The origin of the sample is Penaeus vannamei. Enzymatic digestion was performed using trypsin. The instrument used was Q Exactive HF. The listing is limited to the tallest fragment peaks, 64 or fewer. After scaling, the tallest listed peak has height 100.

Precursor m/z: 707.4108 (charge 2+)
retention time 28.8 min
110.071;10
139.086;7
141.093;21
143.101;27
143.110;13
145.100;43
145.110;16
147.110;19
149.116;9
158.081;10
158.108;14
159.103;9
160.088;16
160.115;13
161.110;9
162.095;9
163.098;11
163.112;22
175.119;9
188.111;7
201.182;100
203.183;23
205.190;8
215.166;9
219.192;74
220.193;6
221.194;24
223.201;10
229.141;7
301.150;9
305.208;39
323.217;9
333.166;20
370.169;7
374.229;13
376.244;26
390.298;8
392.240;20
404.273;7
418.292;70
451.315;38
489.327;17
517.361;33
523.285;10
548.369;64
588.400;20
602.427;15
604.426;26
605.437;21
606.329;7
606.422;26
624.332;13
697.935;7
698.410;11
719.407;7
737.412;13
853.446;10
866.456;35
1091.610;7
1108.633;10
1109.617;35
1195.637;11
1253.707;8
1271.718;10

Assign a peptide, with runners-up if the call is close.
[iTRAQ8plex]-SMTLEPK[iTRAQ8plex] 0.99

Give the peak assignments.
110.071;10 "unknown"
139.086;7 "unknown"
141.093;21 "unknown"
143.101;27 "unknown"
143.110;13 "unknown"
145.100;43 "unknown"
145.110;16 "unknown"
147.110;19 "unknown"
149.116;9 "unknown"
158.081;10 "unknown"
158.108;14 "unknown"
159.103;9 "unknown"
160.088;16 "unknown"
160.115;13 "unknown"
161.110;9 "unknown"
162.095;9 "unknown"
163.098;11 "unknown"
163.112;22 "unknown"
175.119;9 "unknown"
188.111;7 "unknown"
201.182;100 "unknown"
203.183;23 "unknown"
205.190;8 "unknown"
215.166;9 "unknown"
219.192;74 "unknown"
220.193;6 "unknown"
221.194;24 "unknown"
223.201;10 "unknown"
229.141;7 "unknown"
301.150;9 "unknown"
305.208;39 "unknown"
323.217;9 "unknown"
333.166;20 "unknown"
370.169;7 "unknown"
374.229;13 "unknown"
376.244;26 "unknown"
390.298;8 "unknown"
392.240;20 "b1"
404.273;7 "unknown"
418.292;70 "unknown"
451.315;38 "y1"
489.327;17 "unknown"
517.361;33 "unknown"
523.285;10 "b2"
548.369;64 "y2"
588.400;20 "unknown"
602.427;15 "unknown"
604.426;26 "unknown"
605.437;21 "unknown"
606.329;7 "b3-H2O"
606.422;26 "unknown"
624.332;13 "b3"
697.935;7 "unknown"
698.410;11 "parent-H2O++"
719.407;7 "b4-H2O"
737.412;13 "b4"
853.446;10 "unknown"
866.456;35 "b5"
1091.610;7 "unknown"
1108.633;10 "unknown"
1109.617;35 "unknown"
1195.637;11 "unknown"
1253.707;8 "unknown"
1271.718;10 "unknown"

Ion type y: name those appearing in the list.
y1 and y2.

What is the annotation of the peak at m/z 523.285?
At m/z 523.285 the ion is b2, which denotes the first 2 residues (SM), charge 1+.